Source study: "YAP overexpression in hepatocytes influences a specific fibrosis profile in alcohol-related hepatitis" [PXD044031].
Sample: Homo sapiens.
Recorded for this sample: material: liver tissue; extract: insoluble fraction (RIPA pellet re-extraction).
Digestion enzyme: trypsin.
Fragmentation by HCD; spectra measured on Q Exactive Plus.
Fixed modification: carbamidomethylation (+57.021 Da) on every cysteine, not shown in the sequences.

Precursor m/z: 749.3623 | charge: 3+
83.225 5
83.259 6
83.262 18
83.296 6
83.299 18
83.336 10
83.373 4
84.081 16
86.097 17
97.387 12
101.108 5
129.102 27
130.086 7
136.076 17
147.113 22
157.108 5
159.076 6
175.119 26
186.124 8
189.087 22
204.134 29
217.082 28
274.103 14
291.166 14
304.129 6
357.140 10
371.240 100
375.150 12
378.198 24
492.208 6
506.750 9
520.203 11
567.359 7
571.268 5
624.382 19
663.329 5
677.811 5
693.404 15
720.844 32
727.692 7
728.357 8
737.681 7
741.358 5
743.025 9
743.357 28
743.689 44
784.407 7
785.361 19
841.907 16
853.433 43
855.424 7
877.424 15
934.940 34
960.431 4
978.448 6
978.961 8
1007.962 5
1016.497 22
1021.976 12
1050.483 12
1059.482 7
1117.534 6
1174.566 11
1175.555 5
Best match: RQAQQERDELADEIAN(+0.98)SSGK (prob. 0.99)
PTMs: deamidation on N16; Elemental formula: C89H148N30O38; Mass error: +3.6 ppm; Protein match: Myosin-9 (MYH9, P35579); Protein positions: 1697-1716; Organism: Homo sapiens
Peaks accounted for: imm. K-NH3 (84.08), imm. L/I (86.10), imm. K (101.11), y(1)-H2O (129.10), y(1)-NH3 (130.09), y(1) (147.11), y(2)-H2O (186.12), y(2) (204.13), internal AN(+0.98)S (274.10), y(3) (291.17), y(4) (378.20), b(8)^2+ (506.75), b(9)^2+ (571.27), b(11)^2+ (663.33), b(12)^2+ (720.84), b(6) (741.36), precursor-H2O^3+ (743.36), precursor-NH3^3+ (743.69), b(13)^2+ (785.36), b(14)^2+ (841.91), b(15)^2+ (877.42), b(16)^2+ (934.94), b(17)^2+ (978.45), b(18)^2+ (1021.98), b(19)^2+ (1050.48)